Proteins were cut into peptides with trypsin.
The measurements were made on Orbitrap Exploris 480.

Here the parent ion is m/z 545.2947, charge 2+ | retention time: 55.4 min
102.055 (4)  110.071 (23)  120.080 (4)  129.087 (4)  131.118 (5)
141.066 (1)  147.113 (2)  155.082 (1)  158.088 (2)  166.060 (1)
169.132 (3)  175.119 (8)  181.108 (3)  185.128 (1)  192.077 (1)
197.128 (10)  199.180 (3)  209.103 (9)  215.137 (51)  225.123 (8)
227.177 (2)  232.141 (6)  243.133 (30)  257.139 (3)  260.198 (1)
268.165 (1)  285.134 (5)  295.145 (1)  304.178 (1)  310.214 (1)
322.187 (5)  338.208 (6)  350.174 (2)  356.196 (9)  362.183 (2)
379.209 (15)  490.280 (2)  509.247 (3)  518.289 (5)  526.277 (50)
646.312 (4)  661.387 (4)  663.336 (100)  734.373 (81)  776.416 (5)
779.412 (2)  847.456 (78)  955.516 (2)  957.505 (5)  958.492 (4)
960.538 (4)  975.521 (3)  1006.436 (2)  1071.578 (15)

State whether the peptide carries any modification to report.
No.

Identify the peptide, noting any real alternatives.
ELLAHFFGR (prob. 0.99)

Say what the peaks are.
m/z 663.336: y5
m/z 734.373: y6
m/z 847.456: y7
m/z 215.137: a2
m/z 526.277: y4
m/z 243.133: b2
m/z 110.071: imm. H
m/z 379.209: y3
m/z 356.196: b6 2+
m/z 209.103: int(AH)
m/z 175.119: y1
m/z 225.123: b2-H2O
m/z 338.208: b3-H2O
m/z 232.141: y2
m/z 285.134: int(HF)
m/z 322.187: int(LAH)
m/z 120.080: imm. F
m/z 960.538: y8
m/z 646.312: y5-NH3
m/z 102.055: a1
m/z 509.247: y4-NH3
m/z 181.108: int(AH-CO)
m/z 257.139: int(HF-CO)
m/z 199.180: int(LL-CO)
m/z 227.177: int(LL)
m/z 362.183: y3-NH3
m/z 185.128: int(LA)
m/z 295.145: int(FF)

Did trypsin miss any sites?
None.

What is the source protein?
Ovochymase-2 (EOD39_12061, A0A444UM21, Acipenser ruthenus), residues 768 to 776; number of other genes with the same peptide: 1.

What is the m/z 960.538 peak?
m/z 960.538 corresponds to y8, i.e. the last 8 residues (LLAHFFGR), charge 1+.

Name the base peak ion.
Ion: y5. m/z: 663.336. Corresponds to the last 5 residues (HFFGR), charge 1+.